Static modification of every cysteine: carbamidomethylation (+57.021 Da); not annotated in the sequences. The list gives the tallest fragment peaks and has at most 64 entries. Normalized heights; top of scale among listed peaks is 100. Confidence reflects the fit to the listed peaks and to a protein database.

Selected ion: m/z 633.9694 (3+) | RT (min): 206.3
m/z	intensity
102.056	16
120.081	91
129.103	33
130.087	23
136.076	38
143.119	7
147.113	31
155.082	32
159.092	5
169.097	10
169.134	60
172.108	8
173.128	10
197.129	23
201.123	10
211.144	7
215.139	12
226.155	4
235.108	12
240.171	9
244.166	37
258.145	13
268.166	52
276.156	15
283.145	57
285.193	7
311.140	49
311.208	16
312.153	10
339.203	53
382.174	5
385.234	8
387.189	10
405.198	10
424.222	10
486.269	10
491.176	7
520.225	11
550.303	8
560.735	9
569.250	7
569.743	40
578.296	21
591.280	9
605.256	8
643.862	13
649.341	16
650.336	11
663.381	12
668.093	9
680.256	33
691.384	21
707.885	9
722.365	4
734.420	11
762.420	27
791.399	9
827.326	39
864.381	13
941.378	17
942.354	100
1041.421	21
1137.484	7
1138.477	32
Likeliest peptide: FYLPGLAPVN[Deamidated]FCDEEK
Posterior probability: 0.99
PTMs: deamidation on N10 | Calculated mass: 1898.8761 Da | Explained intensity: 76% | Bond coverage: 13 of 15 | Protein: Transmembrane 9 superfamily member 2 (TM9SF2, Q99805) | Location: 36-51 | Neutral mass: 1898.886 Da
Peak identities: [(147.113, "y1"), (276.156, "y2"), (405.198, "y3"), (520.225, "y4"), (680.256, "y5"), (827.326, "y6"), (942.354, "y7"), (1041.421, "y8"), (1138.477, "y9"), (569.743, "y9^2+"), (605.256, "y10^2+"), (311.140, "b2"), (424.222, "b3"), (578.296, "b5"), (691.384, "b6"), (762.420, "b7"), (129.103, "y1-H2O"), (130.087, "y1-NH3"), (258.145, "y2-H2O"), (387.189, "y3-H2O"), (560.735, "y9-H2O^2+"), (283.145, "a2"), (550.303, "a5"), (734.420, "a7"), (155.082, "internal-PG"), (169.097, "internal-AP"), (169.134, "internal-PV-CO"), (197.129, "internal-PV"), (211.144, "internal-LP"), (268.166, "internal-LPG"), (339.203, "internal-PGLA"), (102.056, "imm E"), (120.081, "imm F"), (136.076, "imm Y")]

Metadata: The sample is from Homo sapiens. The sample: material: colorectal tissue, microdissected cells (FFPE); clinical group: adenoma. The method of fragmentation was HCD.